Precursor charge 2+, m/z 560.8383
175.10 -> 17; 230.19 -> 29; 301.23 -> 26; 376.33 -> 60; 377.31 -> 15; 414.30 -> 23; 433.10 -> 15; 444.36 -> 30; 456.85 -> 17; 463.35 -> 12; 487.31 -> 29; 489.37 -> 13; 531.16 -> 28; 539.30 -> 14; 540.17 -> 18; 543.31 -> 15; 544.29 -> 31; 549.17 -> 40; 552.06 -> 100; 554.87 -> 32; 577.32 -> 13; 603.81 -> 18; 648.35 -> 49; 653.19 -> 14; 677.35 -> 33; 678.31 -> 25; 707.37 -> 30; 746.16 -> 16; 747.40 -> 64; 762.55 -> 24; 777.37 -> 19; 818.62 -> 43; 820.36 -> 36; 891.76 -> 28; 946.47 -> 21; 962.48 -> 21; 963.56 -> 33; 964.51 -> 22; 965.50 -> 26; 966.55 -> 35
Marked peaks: 175.10 = y1 | 301.23 = b1 | 414.30 = b2 | 544.29 = y5 | 552.06 = precursor-H2O 2+ | 577.32 = b3 | 648.35 = b4 | 707.37 = y6 | 747.40 = b5 | 820.36 = y7 | 946.47 = b7
Candidate sequences:
1. [TMT6plex]-ALYAVAQR (confidence 99%)
PTMs: a TMT 6/10/11-plex tag on the N-terminus | Elemental formula: C48[13C]4H86N13[15N]O13 | Monoisotopic mass: 1119.6603 Da | Precursor mass error: +1.5 ppm | Explained intensity: 36% | Protein: F-box only protein 17 (FBXO17, Q96EF6) | Position in protein: 73-80 | Taxon: Homo sapiens

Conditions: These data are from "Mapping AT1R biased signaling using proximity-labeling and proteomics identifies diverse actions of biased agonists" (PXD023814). Sample organism: Homo sapiens. Experimental condition: material: cells (streptavidin-enriched proximity-labeled proteins); genotype: doxycycline-inducible AT1R-APEX overexpression; extract: biotin-streptavidin enrichment; method: TMT multiplexed labeling, Orbitrap. Enzymatic digestion was performed using trypsin. The technique used to fragment the peptides was CID. Fragment m/z values are accurate only to about 0.5.